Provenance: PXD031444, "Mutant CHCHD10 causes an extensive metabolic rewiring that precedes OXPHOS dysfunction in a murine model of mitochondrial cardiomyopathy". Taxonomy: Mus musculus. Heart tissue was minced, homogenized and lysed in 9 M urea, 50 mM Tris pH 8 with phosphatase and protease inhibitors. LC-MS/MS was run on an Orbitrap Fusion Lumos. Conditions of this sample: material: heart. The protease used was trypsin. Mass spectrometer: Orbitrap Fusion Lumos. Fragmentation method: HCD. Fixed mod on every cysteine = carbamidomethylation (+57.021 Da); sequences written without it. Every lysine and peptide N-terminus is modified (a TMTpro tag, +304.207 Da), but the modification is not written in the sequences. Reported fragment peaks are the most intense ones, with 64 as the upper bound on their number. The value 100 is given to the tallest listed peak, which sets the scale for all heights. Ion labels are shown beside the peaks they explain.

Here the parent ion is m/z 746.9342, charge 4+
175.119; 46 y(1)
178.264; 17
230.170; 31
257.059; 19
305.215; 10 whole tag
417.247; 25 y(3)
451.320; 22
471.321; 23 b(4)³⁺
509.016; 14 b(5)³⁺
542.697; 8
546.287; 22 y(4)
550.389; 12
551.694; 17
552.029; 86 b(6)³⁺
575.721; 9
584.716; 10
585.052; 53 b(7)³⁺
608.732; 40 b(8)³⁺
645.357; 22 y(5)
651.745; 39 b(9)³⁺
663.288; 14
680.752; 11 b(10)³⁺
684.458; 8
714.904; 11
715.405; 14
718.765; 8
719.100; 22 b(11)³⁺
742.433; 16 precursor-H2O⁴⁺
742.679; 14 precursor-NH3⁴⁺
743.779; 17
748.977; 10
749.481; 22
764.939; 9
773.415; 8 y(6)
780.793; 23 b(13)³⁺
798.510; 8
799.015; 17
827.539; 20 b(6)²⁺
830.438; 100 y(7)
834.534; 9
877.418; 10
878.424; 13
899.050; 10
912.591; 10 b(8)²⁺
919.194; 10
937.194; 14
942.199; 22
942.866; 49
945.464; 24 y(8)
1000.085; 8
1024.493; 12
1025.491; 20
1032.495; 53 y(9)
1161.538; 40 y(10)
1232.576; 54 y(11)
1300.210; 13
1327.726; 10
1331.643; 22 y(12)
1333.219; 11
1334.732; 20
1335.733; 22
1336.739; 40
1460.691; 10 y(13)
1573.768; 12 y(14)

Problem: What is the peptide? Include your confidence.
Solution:
- KLKELEVAESDGQVELER (confidence 99%)

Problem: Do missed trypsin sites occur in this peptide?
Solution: The count is 2, after K1 and K3.

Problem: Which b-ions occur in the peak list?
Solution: b4, b5, b6, b7, b8, b9, b10, b11 and b13.

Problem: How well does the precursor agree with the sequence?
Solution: Theory gives m/z 746.9326; the error is then +2.2 ppm.

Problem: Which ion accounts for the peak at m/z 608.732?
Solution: The m/z 608.732 peak is b(8)³⁺, meaning the first 8 residues (KLKELEVA), charge 3+.